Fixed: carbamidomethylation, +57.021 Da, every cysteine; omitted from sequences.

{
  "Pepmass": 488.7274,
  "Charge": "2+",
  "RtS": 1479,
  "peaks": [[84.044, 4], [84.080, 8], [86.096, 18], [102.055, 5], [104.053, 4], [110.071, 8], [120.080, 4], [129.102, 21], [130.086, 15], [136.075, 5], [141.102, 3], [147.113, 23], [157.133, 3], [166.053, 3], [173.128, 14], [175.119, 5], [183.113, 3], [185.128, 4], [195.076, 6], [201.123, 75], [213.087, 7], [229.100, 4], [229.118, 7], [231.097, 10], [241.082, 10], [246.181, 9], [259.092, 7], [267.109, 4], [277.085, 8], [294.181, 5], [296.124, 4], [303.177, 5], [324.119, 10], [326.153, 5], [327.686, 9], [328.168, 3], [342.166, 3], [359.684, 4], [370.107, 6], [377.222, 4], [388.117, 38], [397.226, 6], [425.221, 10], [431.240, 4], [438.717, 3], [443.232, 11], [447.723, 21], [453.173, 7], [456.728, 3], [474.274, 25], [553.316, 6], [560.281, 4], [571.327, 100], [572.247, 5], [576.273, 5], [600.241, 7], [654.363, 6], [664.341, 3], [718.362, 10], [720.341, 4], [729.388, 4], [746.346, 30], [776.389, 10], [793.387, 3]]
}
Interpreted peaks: 147.11 is y_1, 246.18 is y_2, 377.22 is y_3, 474.27 is y_4, 571.33 is y_5, 718.36 is y_6, 359.68 is y_6²⁺, 259.09 is b_2, 129.10 is y_1-H2O, 130.09 is y_1-NH3, 654.36 is y_6-CH4SO, 327.69 is y_6-CH4SO²⁺, 241.08 is b_2-H2O, 388.12 is b_3-H2O, 102.06 is a_1, 231.10 is a_2, 456.73 is precursor-CH4SO²⁺, 326.15 is int PPM, 328.17 is int PMV, 425.22 is int PPMV, 84.04 is imm. E-H2O, 84.08 is imm. K-NH3, 104.05 is imm. M
Shortlist:
1) EEM[Oxidation]PPMVK: almost certain
Mods: oxidation on M3
Chemical formula: C41H69N9O14S2
Calculated monoisotopic mass: 975.4405 Da
Precursor mass error: -0.3 ppm
Bonds covered: 6 of 7
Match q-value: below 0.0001
Order not shown by the fragments: none

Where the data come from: Source species: Prevotella intermedia ATCC 25611 = DSM 20706. Recorded for this sample: strain: ATCC 25611. Enzyme used for proteolysis: trypsin. Which instrument? Orbitrap Fusion Lumos.